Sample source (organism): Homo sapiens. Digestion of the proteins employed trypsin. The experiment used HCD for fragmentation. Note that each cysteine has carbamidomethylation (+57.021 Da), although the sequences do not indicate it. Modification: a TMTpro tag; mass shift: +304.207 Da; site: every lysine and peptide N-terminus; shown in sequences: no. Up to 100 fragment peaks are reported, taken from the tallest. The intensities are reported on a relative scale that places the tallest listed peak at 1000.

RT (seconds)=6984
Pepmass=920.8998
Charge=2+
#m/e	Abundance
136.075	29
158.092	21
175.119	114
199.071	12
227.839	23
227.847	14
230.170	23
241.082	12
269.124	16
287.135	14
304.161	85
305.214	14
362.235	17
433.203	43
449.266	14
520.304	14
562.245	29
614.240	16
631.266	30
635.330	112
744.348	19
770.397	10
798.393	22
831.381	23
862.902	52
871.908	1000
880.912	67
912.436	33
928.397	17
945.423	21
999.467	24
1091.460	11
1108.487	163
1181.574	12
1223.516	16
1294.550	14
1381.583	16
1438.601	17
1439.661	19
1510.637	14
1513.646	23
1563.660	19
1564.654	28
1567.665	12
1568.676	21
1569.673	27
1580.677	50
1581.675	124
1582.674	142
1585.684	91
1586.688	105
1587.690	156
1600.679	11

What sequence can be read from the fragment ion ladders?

The precursor at m/z 920.8998 with charge 2+ has a neutral mass of 1839.785 Da.

y ladder, read from the C-terminal end, beginning with water plus a proton (19.018):
y1 175.119: +156.101 = R
y2 304.161: +129.042 = E
y3 433.203: +129.042 = E
y4 562.245: +129.042 = E
MH+ minus the last y ion: 1278.55 = residues not identified by this step

b series read N-terminus first; origin at a proton (1.007):
b1 362.235: +361.228 = G with the terminal +304.21
b2 449.266: +87.031 = S
b3 520.304: +71.038 = A
b4 635.330: +115.026 = D
b5 798.393: +163.063 = Y
b6 912.436: +114.043 = N
b7 999.467: +87.031 = S

Joining the ladders at b 999.467 and y 562.245: 280.09 = residues not identified by this step

Sequence with mass gaps: GSADYNS<gap 280.09>EEER.

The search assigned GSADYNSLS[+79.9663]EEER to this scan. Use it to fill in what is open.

LS[+79.9663] accounts for the 280.09 gap (calc. 280.082).
Whole peptide: calculated 1839.785 Da, measured 1839.785.

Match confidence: secure
Peak assignments: 871.908 = precursor-H3PO4 2+ | 1108.487 = y9-H3PO4 | 175.119 = y1 | 635.330 = b4 | 304.161 = y2 | 433.203 = y3 | 912.436 = b6 | 631.266 = y5-H3PO4 | 562.245 = y4 | 136.075 = Imm-Y | 999.467 = b7 | 831.381 = y7-H3PO4 | 798.393 = b5 | 945.423 = y8-H3PO4 | 158.092 = y1-NH3 | 1439.661 = b11-H3PO4 | 744.348 = y6-H3PO4 | 362.235 = b1 | 1381.583 = y12-H3PO4 | 1223.516 = y10-H3PO4 | 520.304 = b3 | 1294.550 = y11-H3PO4 | 305.214 = intact tag | 287.135 = y2-NH3 | 449.266 = b2 | 1181.574 = b9-H3PO4 | 770.397 = a5